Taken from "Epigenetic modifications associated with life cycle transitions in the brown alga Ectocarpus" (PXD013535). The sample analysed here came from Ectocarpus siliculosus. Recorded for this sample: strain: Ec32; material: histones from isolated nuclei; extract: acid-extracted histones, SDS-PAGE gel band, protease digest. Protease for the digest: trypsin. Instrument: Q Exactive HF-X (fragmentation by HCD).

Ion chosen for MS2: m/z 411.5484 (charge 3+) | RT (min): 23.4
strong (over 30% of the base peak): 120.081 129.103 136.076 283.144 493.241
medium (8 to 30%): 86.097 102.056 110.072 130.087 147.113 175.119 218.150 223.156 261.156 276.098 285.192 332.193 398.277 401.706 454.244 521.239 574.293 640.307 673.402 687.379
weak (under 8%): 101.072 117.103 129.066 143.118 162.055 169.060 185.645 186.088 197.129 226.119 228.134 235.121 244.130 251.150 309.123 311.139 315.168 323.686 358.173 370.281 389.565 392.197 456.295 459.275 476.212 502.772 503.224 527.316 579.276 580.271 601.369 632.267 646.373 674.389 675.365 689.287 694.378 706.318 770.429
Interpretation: KGVIEGQEMNK
Confidence in the match: 99%
Modified residues: none; Calculated monoisotopic mass: 1231.6231 Da; Mass error: +0.2 ppm; Matched intensity: 31%; Source protein: PSII 6.1 kDa protein (Esi_0476_0011, D7G2H7); Protein positions: 117-127; Observed mass: 1231.623 Da
Peak annotations:
m/z 86.097: imm. L/I
m/z 101.072: imm. Q
m/z 102.056: imm. E
m/z 129.103: y1-H2O
m/z 130.087: y1-NH3
m/z 147.113: y1
m/z 244.130: y2-NH3
m/z 261.156: y2
m/z 285.192: b3
m/z 370.281: a4
m/z 392.197: y3
m/z 398.277: b4
m/z 503.224: y4-H2O
m/z 521.239: y4
m/z 527.316: b5
m/z 632.267: y5-NH3
m/z 689.287: y6-NH3
m/z 706.318: y6